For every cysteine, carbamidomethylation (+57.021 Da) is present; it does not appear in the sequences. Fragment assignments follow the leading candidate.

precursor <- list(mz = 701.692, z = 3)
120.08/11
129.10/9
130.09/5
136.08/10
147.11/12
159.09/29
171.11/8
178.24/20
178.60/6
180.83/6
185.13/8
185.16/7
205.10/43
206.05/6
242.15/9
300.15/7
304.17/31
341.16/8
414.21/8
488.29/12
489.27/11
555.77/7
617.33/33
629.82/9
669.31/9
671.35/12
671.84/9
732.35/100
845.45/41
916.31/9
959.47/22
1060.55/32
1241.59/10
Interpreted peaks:
| m/z | ion |
|---|---|
| 147.11 | y1 +K |
| 489.27 | y4 +DNI |
| 617.33 | y5 +Q |
| 732.35 | y6 +D |
| 959.47 | y8 +NL |
| 1060.55 | y9 +T |
| 629.82 | y11^2 +PT |
| 205.10 | b2 +FG |
| 304.17 | b3 +V |
| 488.29 | b5 +LA |
| 845.45 | b8 +LDE |
| 129.10 | y1-H2O |
| 130.09 | y1-NH3 |
| 1241.59 | b12-NH3 |
| 185.13 | internal LA |
| 300.15 | internal ALD |
| 120.08 | imm F |
Candidate peptides:
#1 FGVLALDEPTTNLDQDNIK 0.99
Elemental formula: C92H147N23O33 | Calculated monoisotopic mass: 2102.0532 Da | Backbone bonds with an ion: 10 of 18 | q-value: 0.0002

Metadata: The study's record names Spodoptera frugiperda and Trichoplusia ni. The sample: strain: High Five; material: cells; extract: tryptic peptides, high pH reversed-phase prefractionated; method: MaxQuant Andromeda peak list, HCD FTMS. Proteins were proteolysed with trypsin. Fragment peaks have been charge-reduced to 1+ wherever their charge could be determined.